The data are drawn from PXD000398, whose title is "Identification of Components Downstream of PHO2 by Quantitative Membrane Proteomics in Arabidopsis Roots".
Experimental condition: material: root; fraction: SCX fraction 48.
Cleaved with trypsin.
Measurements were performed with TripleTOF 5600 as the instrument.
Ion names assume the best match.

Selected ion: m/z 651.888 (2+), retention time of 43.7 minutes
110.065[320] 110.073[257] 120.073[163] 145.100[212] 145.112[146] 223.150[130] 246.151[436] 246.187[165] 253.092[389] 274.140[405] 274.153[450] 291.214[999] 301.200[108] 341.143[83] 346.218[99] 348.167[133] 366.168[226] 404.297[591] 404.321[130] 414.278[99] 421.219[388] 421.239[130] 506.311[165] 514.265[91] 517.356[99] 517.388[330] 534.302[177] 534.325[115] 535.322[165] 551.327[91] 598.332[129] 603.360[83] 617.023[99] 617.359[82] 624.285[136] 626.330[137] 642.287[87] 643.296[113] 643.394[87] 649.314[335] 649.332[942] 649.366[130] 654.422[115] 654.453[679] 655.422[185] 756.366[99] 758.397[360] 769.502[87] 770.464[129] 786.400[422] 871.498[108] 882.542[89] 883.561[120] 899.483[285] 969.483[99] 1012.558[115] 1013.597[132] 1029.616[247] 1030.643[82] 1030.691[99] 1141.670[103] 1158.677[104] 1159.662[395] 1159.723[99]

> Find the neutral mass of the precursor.
1301.761 Da, from (m/z − 1.00728) × 2.

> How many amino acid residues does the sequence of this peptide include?
Its length is 8 residues.

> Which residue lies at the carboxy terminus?
Lysine, i.e. K.

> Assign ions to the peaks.
y1 = 291.21; b4 = 649.33; y4 = 654.45; y2 = 404.30; b1 = 274.15; b5 = 786.40; internal DH = 253.09; b2 = 421.22; a5 = 758.40; y3 = 517.39; b6 = 899.48; imm. H = 110.07; y7 = 1029.62; b3 = 534.30; a3 = 506.31; b7 = 1012.56; y6 = 882.54

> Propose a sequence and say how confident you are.
1) (itraq4)-EFLDHIIK(itraq4) - almost certain

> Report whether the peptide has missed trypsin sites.
None were missed.

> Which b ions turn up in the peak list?
b1, b2, b3, b4, b5, b6 and b7.